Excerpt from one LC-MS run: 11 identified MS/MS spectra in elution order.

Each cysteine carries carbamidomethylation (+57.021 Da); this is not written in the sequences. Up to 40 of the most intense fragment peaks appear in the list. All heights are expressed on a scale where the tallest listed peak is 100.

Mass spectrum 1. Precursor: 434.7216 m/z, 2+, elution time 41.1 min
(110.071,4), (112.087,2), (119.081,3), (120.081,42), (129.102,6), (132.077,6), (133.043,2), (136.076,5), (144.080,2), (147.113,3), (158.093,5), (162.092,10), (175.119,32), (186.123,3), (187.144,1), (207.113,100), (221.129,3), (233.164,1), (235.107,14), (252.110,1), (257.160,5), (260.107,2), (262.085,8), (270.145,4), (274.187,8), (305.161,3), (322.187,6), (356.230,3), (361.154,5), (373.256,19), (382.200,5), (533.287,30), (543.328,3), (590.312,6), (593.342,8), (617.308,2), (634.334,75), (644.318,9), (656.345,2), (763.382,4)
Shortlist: {"SFTCVVR": 0.99}
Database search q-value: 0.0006
Identified fragments:
112.087  R-NH3 immonium
120.081  F immonium
133.043  C(cam) immonium
158.093  y1-NH3+
175.119  y1+
207.113  a2+
235.107  b2+
257.160  y2-NH3+
260.107  int(CV)
262.085  int(TC)
274.187  y2+
356.230  y3-NH3+
361.154  int(TCV)
373.256  y3+
382.200  y6-H2O++
533.287  y4+
617.308  y5-NH3+
634.334  y5+

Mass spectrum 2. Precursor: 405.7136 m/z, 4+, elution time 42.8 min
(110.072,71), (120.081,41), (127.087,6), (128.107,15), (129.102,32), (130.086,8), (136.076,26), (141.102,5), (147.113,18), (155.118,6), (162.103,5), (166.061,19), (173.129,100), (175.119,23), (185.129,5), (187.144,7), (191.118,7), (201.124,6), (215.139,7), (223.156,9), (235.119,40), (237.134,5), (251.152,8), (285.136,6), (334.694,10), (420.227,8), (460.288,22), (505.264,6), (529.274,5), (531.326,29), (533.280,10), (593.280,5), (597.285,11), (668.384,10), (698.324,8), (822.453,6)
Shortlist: {"TVPHLADAM[Oxidation]HAAITR": 0.90}
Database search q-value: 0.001
Identified fragments:
110.072  H immonium
173.129  a2+
175.119  y1+
185.129  int(LA)
187.144  int(IT-CO)
201.124  b2+
215.139  int(IT)
223.156  int(HL-CO)
235.119  int(PH)
251.152  int(HL)
334.694  y6++
460.288  y4+
531.326  y5+
668.384  y6+
822.453  y8-CH4SO+

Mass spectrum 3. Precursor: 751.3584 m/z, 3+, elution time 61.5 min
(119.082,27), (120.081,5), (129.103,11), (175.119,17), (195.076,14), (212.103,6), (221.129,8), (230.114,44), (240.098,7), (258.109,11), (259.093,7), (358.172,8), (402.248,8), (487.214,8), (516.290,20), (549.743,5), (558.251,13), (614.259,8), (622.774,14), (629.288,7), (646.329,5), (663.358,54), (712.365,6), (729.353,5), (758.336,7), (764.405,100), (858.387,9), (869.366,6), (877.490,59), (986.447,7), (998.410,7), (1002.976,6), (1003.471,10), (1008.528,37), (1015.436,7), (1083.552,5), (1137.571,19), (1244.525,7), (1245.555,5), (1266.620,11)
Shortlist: {"TQQEKNEQEEMLTFNNIR": 0.99}
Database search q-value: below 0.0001
Identified fragments:
120.081  F immonium
175.119  y1+
212.103  b2-H2O+
230.114  b2+
240.098  int(QE-H2O)
258.109  int(QE)
259.093  int(EE)
358.172  b3+
402.248  y3+
487.214  b4+
516.290  y4+
549.743  b9-NH3++
558.251  b9++
614.259  b10-NH3++
622.774  b10++
646.329  y5-NH3+
663.358  y5+
729.353  b6+
764.405  y6+
858.387  b7+
877.490  y7+
986.447  b8+
1002.976  y16-H2O++
1003.471  y16-NH3++
1008.528  y8+
1137.571  y9+
1266.620  y10+

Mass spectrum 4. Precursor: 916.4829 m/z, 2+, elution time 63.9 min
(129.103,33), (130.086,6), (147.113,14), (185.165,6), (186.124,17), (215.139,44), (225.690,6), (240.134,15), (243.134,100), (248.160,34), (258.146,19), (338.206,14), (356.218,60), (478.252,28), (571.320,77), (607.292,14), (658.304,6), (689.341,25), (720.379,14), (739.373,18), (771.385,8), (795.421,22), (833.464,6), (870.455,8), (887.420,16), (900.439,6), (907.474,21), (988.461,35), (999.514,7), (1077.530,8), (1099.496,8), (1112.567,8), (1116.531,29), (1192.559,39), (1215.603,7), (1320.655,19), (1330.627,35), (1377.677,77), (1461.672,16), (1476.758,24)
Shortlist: {"ELLVGKDDELLETETK": 0.99}
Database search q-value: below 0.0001
Identified fragments:
129.103  y1-H2O+
130.086  y1-NH3+
147.113  y1+
186.124  int(GK)
215.139  a2+
243.134  b2+
248.160  y2+
338.206  b3-H2O+
356.218  b3+
478.252  y4+
607.292  y5+
689.341  y12++
720.379  y6+
795.421  y14++
833.464  y7+
870.455  b8+
907.474  prec-H2O++
1077.530  y9+
1192.559  y10+
1320.655  y11+
1377.677  y12+
1476.758  y13+

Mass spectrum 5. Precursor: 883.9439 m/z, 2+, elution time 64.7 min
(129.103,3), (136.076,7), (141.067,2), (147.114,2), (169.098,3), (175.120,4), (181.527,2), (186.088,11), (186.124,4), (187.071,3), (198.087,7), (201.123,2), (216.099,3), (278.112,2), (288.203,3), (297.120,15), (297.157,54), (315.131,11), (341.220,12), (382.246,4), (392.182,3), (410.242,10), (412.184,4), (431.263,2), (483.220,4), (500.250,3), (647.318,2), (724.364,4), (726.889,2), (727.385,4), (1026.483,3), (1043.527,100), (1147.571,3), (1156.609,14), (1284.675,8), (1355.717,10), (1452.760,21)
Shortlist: {"[Acetyl]-GSQPAQIPTSFGHELR": 0.99}
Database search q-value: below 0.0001
Identified fragments:
169.098  int(PA)
175.120  y1+
187.071  b2+
198.087  int(SQ-H2O)
216.099  int(SQ)
288.203  y2+
297.120  b3-H2O+
297.157  int(QPA)
315.131  b3+
410.242  int(PAQI)
412.184  b4+
483.220  b5+
724.364  b7+
726.889  y13++
727.385  y13++ isotope
1043.527  y9+
1156.609  y10+
1284.675  y11+
1355.717  y12+
1452.760  y13+

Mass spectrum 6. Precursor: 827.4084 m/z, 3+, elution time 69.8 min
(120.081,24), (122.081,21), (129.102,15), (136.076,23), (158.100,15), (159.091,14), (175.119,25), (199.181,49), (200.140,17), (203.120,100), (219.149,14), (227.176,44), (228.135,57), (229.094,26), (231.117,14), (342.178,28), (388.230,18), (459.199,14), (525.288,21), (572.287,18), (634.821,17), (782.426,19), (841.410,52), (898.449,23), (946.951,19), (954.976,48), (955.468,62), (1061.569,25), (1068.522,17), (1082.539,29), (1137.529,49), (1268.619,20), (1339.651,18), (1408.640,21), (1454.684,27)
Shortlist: {"MVNNINLNLDAWNADKEHGGVR": 0.99}
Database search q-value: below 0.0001
Identified fragments:
159.091  W immonium
175.119  y1+
200.140  int(NI-CO)
203.120  a2+
228.135  int(NI)
229.094  int(NN)
231.117  b2+
342.178  int(NNI)
388.230  y4+
459.199  b4+
525.288  y5+
572.287  b5+
634.821  y11++
782.426  y7+
841.410  y15++
954.976  y17++
1068.522  y19++
1082.539  y10+
1268.619  y11+
1339.651  y12+
1454.684  y13+

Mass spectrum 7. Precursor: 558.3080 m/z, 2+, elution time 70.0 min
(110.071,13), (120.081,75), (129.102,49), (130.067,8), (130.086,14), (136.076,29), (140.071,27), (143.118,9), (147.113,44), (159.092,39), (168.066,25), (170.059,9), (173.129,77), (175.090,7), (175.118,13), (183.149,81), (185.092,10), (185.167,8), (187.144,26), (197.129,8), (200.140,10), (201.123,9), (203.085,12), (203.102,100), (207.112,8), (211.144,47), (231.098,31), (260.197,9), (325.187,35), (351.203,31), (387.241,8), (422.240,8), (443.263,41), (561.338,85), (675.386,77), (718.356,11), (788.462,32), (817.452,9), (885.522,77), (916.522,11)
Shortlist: {"TEPLNPLGFK": 0.99}
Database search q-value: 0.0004
Identified fragments:
120.081  F immonium
129.102  y1-H2O+
130.086  y1-NH3+
147.113  y1+
183.149  int(PL-CO)
203.102  a2+
211.144  int(PL)
231.098  b2+
325.187  int(PLN)
351.203  y3+
422.240  int(PLNP)
443.263  y8++
561.338  y5+
675.386  y6+
788.462  y7+
885.522  y8+

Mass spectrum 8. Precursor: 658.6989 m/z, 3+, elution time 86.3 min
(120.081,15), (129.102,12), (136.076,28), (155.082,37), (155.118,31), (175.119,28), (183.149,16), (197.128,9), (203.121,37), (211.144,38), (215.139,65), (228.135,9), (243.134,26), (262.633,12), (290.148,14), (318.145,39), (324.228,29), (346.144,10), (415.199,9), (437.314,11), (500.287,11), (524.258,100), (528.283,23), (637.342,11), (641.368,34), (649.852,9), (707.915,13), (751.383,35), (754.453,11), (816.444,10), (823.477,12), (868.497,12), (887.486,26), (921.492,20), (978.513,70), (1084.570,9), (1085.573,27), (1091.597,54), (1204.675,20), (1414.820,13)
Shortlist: {"LEPGYPLIIGGINIPHDR": 0.99}
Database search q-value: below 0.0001
Identified fragments:
136.076  Y immonium
155.082  int(PG)
175.119  y1+
183.149  int(PL-CO)
211.144  int(PL)
215.139  a2+
228.135  int(IN)
243.134  b2+
262.633  y4++
290.148  y2+
318.145  int(PGY)
324.228  int(PLI)
415.199  int(PGYP)
437.314  int(PLII)
524.258  y4+
528.283  int(PGYPL)
637.342  y5+
641.368  int(PGYPLI)
707.915  y13++
751.383  y6+
921.492  y8+
978.513  y9+
1091.597  y10+
1204.675  y11+
1414.820  y13+

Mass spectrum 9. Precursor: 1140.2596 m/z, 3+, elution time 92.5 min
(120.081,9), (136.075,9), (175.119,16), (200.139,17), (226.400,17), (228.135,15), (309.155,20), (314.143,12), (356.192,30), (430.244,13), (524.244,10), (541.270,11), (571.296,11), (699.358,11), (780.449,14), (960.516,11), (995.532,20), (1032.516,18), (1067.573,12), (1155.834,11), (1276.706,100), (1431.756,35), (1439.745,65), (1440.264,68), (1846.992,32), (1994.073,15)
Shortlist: {"NLQGQPPNQYVSVFPAGTMLPLASQGGIQHIR": 0.90}
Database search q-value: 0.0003
Identified fragments:
120.081  F immonium
136.075  Y immonium
175.119  y1+
200.139  a2+
228.135  b2+
309.155  int(PPN)
314.143  int(QGQ)
356.192  b3+
524.244  b5-NH3+
541.270  b5+
780.449  y7+
995.532  y9+
1276.706  y12+
1439.745  y27++
1846.992  y18+
1994.073  y19+

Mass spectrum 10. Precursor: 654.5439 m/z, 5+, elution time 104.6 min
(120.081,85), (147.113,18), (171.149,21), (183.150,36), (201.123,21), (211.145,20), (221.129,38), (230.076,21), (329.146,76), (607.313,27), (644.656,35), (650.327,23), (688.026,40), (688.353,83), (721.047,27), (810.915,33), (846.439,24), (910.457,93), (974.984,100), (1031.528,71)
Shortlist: {"NDVPLLEEVVVLEGAAHFVNQERPHEISK": 0.90}
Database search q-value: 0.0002
Identified fragments:
120.081  F immonium
147.113  y1+
183.150  int(PL-CO)
201.123  int(IS)
211.145  int(PL)
230.076  b2+
329.146  b3+
607.313  y16+++
650.327  y17+++
688.026  y18+++
721.047  y19+++
810.915  y13++
846.439  y14++
910.457  b8+
974.984  y17++
1031.528  y18++

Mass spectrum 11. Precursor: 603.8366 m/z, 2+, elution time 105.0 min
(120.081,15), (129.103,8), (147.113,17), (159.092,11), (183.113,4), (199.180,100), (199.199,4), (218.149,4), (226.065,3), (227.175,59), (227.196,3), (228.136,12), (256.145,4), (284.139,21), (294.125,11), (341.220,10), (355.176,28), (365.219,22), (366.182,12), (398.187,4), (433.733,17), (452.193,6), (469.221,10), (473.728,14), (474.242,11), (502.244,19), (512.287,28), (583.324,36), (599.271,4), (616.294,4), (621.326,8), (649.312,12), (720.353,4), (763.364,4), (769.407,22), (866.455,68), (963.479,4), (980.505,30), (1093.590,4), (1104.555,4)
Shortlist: {"ILNPWAFFAK": 0.99}
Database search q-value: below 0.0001
Identified fragments:
120.081  F immonium
129.103  y1-H2O+
147.113  y1+
159.092  W immonium
199.180  a2+
218.149  y2+
227.175  b2+
228.136  int(LN)
256.145  int(PW-CO)
284.139  int(PW)
341.220  b3+
355.176  int(PWA)
365.219  y3+
366.182  int(AFF)
433.733  y7++
469.221  int(NPWA)
502.244  int(PWAF)
512.287  y4+
583.324  y5+
649.312  int(PWAFF)
720.353  int(PWAFFA)
769.407  y6+
866.455  y7+
963.479  y8-NH3+
980.505  y8+
1093.590  y9+

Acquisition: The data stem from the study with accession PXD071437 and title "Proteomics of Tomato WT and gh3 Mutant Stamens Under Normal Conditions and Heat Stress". Species of origin: Solanum lycopersicum. Sample details: strain: Micro-Tom; material: stamens from 10 mm floral buds. The proteins were cleaved with trypsin. Mass spectrometer used: Q Exactive.